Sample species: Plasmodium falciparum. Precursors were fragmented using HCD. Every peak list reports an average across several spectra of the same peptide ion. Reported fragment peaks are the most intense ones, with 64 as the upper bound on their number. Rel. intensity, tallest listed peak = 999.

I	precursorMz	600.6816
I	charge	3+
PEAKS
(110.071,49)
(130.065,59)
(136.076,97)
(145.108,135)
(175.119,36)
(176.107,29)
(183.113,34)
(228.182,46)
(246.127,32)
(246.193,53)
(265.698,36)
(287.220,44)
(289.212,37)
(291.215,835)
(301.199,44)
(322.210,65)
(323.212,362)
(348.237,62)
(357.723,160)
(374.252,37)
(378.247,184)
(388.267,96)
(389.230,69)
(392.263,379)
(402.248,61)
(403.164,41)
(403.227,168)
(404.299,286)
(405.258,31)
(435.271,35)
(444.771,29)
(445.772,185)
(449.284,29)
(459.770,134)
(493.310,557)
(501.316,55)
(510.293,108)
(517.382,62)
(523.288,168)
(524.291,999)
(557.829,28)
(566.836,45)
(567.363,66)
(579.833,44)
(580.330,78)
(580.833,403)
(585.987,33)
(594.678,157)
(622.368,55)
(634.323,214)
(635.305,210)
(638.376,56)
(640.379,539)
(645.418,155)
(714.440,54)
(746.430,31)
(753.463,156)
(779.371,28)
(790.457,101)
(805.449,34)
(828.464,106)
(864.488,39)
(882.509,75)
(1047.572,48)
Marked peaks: 291.215 = y1, 392.263 = y2, 493.310 = y3, 640.379 = y4, 753.463 = y5, 882.509 = y6, 265.698 = b2++, 645.418 = b3, 323.212 = b3++, 805.449 = b4, 403.227 = b4++, 459.770 = b5++, 1047.572 = b6, 524.291 = b6++, 580.833 = b7++, 374.252 = y2-H2O, 622.368 = y4-H2O, 864.488 = y6-H2O, 594.678 = precursor-H2O+++, 403.164 = internal C[+57.0215]IE, 145.108 = whole tag
Leading candidate: [+144.1021]-LK[+144.1021]DC[+57.0215]IELFTTK[+144.1021], probability 99%
Mods: an iTRAQ 4-plex tag on the N-terminus, an iTRAQ 4-plex tag on K2, carbamidomethylation on C4 and an iTRAQ 4-plex tag on K11
Calculated mass: 1799.0228 Da
Bond coverage: 9 of 10